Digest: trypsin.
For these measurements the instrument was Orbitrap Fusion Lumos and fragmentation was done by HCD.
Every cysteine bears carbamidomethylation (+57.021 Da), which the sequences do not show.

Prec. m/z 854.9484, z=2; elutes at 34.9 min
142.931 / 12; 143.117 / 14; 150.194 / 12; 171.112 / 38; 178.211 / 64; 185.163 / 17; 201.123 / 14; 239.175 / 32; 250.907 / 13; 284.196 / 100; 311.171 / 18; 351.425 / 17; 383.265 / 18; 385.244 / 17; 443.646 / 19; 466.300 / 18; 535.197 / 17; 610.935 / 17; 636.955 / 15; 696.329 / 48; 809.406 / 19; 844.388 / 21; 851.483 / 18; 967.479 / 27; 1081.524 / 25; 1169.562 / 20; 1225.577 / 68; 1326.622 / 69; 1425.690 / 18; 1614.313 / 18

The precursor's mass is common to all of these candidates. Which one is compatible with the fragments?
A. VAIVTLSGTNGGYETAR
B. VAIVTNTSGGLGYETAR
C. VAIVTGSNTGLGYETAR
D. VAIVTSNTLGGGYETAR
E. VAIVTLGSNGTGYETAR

Option C, VAIVTGSNTGLGYETAR.

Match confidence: 99%
Ion assignments: 143.117 (a2), 171.112 (b2), 201.123 (internal VT), 284.196 (b3), 383.265 (b4), 385.244 (internal AIVT), 466.300 (b5-18), 696.329 (y6), 809.406 (y7), 967.479 (y9), 1081.524 (y10), 1225.577 (y12), 1326.622 (y13), 1425.690 (y14)